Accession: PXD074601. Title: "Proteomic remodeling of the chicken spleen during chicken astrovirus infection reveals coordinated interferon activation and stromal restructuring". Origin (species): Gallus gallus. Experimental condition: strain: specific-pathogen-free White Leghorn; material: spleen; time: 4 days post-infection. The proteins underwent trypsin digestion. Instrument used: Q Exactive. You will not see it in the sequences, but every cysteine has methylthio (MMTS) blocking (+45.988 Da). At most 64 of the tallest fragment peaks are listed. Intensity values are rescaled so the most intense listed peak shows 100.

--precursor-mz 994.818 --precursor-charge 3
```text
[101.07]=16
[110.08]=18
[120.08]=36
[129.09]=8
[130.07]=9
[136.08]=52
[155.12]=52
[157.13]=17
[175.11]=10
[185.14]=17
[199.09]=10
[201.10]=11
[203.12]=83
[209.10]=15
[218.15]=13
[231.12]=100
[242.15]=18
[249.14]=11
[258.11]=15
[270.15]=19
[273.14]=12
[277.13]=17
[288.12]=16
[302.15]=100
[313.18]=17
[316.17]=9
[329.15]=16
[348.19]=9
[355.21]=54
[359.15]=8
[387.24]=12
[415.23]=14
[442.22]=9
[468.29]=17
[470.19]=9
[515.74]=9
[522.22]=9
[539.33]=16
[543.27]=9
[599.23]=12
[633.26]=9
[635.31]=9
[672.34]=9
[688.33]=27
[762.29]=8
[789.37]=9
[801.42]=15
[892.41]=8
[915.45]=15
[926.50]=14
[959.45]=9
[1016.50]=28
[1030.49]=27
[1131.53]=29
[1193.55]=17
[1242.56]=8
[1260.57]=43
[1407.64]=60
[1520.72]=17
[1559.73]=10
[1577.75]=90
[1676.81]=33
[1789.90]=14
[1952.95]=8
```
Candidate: VMALQEASEAYLVGLFEDTNLCAIHAK
Estimated confidence: 99%
Mods: only the fixed ones | Molecular formula: C131H208N32O41S3 | Matched intensity: 67% | Cleavages seen: 20 of 26 | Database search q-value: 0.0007 | From protein: Histone H3.2 (H3-I, P84229) | Residues: 90-116 | Taxon: Gallus gallus | Observed mass: 2981.432 Da | Cleavage: one end was not made by the enzyme | Order not fixed by the main ion series: V1-M2, Q5-E6, A7-E9, H25-K27
Matched peaks: y3 = 355.21, y4 = 468.29, y5 = 539.33, y6 = 688.33, y7 = 801.42, y8 = 915.45, y9 = 1016.50, y10 = 1131.53, y11 = 1260.57, y12 = 1407.64, y13 = 1520.72, y14 = 1577.75, y14 2+ = 789.37, y15 = 1676.81, y16 = 1789.90, y17 = 1952.95, b2 = 231.12, b3 = 302.15, b4 = 415.23, b6 = 672.34, b9 = 959.45, b10 = 1030.49, b11 = 1193.55, y11-H2O = 1242.56, y14-H2O = 1559.73, a4 = 387.24, internal HA = 209.10, internal LQ = 242.15, internal QE = 258.11, internal EAS = 288.12, internal MAL = 316.17, internal AYL = 348.19, imm F = 120.08, imm Y = 136.08